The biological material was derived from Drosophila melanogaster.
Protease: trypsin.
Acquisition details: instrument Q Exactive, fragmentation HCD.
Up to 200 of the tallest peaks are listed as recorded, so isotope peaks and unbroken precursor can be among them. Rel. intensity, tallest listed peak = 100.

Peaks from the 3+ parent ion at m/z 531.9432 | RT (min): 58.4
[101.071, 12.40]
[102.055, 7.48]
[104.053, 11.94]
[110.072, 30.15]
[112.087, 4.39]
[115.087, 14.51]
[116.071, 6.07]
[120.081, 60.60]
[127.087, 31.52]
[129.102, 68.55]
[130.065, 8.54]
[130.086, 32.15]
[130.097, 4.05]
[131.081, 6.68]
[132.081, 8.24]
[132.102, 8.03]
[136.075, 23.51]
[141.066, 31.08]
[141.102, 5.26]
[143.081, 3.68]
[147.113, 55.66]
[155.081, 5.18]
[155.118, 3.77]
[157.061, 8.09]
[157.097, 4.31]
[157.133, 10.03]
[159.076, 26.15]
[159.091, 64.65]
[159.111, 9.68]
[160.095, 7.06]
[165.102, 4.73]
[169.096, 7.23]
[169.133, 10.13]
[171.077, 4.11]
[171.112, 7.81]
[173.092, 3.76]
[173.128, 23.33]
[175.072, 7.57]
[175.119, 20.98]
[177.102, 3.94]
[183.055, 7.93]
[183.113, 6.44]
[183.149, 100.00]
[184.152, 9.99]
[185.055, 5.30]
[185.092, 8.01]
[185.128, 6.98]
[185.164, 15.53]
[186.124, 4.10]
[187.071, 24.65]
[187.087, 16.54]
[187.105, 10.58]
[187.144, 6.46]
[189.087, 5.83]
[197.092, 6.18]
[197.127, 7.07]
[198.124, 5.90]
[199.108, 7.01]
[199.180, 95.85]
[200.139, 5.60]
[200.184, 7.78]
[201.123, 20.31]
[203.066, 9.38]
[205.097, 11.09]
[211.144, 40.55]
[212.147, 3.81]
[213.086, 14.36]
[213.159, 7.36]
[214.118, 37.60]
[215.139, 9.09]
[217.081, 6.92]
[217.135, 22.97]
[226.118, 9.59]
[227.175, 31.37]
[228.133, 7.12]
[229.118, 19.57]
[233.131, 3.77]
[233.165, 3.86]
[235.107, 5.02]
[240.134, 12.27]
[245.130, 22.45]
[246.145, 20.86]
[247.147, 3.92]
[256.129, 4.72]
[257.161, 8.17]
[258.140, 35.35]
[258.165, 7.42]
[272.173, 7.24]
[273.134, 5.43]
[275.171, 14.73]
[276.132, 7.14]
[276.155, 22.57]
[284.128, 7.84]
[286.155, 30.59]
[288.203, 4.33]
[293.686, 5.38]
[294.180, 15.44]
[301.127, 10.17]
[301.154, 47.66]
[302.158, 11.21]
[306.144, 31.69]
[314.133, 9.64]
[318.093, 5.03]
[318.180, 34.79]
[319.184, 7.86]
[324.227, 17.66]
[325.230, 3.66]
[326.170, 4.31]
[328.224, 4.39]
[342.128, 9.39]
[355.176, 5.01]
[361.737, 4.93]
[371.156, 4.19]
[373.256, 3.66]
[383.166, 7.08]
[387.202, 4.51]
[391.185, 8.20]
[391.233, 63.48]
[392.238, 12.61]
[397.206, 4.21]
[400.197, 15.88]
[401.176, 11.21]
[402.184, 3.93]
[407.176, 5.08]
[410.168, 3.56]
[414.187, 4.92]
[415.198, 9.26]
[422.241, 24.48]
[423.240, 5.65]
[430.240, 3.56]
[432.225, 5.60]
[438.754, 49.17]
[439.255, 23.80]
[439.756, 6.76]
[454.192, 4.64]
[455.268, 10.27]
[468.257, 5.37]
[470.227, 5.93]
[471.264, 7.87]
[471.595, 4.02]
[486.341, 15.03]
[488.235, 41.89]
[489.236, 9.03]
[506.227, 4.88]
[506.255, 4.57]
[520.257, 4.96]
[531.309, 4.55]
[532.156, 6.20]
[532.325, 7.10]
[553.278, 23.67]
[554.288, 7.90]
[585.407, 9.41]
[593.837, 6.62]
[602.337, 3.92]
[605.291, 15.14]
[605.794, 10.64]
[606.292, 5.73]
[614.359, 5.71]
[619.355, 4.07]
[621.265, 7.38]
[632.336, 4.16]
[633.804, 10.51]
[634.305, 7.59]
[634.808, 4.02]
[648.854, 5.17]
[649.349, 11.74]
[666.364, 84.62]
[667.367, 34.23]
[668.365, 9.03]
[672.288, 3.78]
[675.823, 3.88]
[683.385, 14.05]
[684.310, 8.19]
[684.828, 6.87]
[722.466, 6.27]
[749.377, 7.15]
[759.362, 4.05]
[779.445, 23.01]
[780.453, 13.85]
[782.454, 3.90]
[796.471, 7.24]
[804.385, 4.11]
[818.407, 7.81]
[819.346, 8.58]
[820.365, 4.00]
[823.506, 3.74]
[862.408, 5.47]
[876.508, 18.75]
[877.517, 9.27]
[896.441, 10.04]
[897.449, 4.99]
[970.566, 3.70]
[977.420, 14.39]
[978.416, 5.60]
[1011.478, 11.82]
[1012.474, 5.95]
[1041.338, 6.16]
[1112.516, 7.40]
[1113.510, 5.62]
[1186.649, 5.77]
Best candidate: LITGPTDFKDDPFK
Assignment confidence: 0.99
Other contenders: n/a
Modifications: none
Formula: C74H112N16O23
Monoisotopic mass: 1592.8086 Da
Mass error: -0.5 ppm
Protein: Epidermal growth factor receptor pathway substrate clone 15, isoform A (Eps-15, Q9W111)
Residues: 973-986
Peptide ends: one end was not made by the enzyme
Residues the ladder does not order: K9-D10
Peak identities: 120.081 = Imm-F, 129.102 = y1-H2O, 130.086 = y1-NH3, 147.113 = y1, 199.180 = a2, 200.184 = a2 M+1, 227.175 = b2, 256.129 = internal TGP, 294.180 = y2, 314.133 = internal PTD, 328.224 = b3, 371.156 = internal GPTD, 391.233 = y3, 392.238 = y3 M+1, 506.255 = y4, 605.291 = y10 2+, 605.794 = y10 2+ M+1, 606.292 = y10 2+ M+2, 633.804 = y11 2+, 634.305 = y11 2+ M+1, 634.808 = y11 2+ M+2, 749.377 = y6, 896.441 = y7, 897.449 = y7 M+1, 1011.478 = y8, 1012.474 = y8 M+1, 1112.516 = y9, 1113.510 = y9 M+1